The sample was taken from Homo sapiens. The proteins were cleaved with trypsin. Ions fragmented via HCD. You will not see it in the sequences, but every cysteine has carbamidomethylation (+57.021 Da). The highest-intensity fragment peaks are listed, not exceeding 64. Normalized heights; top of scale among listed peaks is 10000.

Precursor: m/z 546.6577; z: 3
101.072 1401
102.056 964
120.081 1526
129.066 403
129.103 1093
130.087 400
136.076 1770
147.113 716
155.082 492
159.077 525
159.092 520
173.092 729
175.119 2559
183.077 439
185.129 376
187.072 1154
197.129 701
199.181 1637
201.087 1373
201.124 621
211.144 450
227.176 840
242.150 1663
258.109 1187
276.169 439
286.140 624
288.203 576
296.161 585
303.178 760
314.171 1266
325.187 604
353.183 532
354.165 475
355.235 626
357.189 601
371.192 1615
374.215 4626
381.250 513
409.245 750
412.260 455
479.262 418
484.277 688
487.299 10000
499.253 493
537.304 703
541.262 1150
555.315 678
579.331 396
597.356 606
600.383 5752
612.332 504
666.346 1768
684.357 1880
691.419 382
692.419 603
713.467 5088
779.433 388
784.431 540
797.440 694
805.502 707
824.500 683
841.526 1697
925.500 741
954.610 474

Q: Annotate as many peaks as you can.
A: [(175.119, "y(1)"), (303.178, "y(2)"), (374.215, "y(3)"), (487.299, "y(4)"), (600.383, "y(5)"), (713.467, "y(6)"), (841.526, "y(7)"), (954.610, "y(8)"), (201.087, "b(2)"), (314.171, "b(3)"), (555.315, "b(5)"), (684.357, "b(6)"), (797.440, "b(7)"), (925.500, "b(8)"), (357.189, "y(3)-17"), (824.500, "y(7)-17"), (597.356, "y(10)-18^2"), (183.077, "b(2)-18"), (296.161, "b(3)-18"), (409.245, "b(4)-18"), (537.304, "b(5)-18"), (666.346, "b(6)-18"), (779.433, "b(7)-18"), (102.056, "a(1)"), (173.092, "a(2)"), (185.129, "internal AL"), (199.181, "internal LL-28"), (227.176, "internal LL"), (242.150, "internal LQ"), (258.109, "internal QE"), (353.183, "internal LQE-18"), (355.235, "internal LLQ"), (371.192, "internal LQE"), (484.277, "internal LLQE"), (499.253, "internal QELQ"), (101.072, "immonium Q")]

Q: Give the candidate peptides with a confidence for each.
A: EALLQELQLIIAQR (very strong, 99%)

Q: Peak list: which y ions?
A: y1, y2, y3, y4, y5, y6, y7 and y8.